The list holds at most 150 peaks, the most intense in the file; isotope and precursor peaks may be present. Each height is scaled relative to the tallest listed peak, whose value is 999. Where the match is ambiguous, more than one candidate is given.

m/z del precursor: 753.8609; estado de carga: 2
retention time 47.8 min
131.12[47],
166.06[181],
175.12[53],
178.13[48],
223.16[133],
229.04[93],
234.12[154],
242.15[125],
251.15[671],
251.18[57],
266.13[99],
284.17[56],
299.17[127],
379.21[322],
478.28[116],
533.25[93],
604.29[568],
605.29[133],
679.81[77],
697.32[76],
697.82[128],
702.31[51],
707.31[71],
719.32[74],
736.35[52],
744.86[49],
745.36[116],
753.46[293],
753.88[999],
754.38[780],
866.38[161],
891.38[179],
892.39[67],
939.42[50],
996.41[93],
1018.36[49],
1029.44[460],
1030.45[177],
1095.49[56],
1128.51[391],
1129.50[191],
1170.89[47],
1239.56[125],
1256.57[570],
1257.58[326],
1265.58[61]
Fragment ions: y1 (175.12) | a2 (223.16) | b2 (251.15) | int HQ (266.13) | b3 (379.21) | b4 (478.28) | y4 (533.25) | y5 (604.29) | y5 isotope (605.29) | y11++ (697.32) | y11++ isotope (697.82) | y6 (719.32) | precursor-H2O++ (744.86) | y7 (866.38) | y8 (1029.44) | y8 isotope (1030.45) | y9 (1128.51) | y10-NH3 (1239.56) | y10 (1256.57) | y10 isotope (1257.58)
First choice: LHQVYFDAPTC[Carbamidomethyl]R
Chance of being right: 99%
Modified residues: carbamidomethylation on C11; Elemental formula: C67H99N19O19S; Precursor mass error: -0.9 ppm; Cleavages seen: 9 of 11; Protein match: Synaptophysin (SYP, P08247); Residues: 77-88; Protein's organism: Homo sapiens; Measured neutral mass: 1505.707 Da; Residues the ladder does not order: P9-C11

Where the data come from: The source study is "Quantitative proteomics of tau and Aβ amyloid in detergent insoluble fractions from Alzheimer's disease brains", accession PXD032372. Sample from Homo sapiens. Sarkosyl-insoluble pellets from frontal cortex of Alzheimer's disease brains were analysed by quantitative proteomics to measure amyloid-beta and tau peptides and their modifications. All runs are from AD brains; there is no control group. Recorded for this sample: material: frontal cortex; clinical group: Alzheimer's disease. Protease for the digest: trypsin. How were the spectra acquired? On Orbitrap Eclipse, using HCD.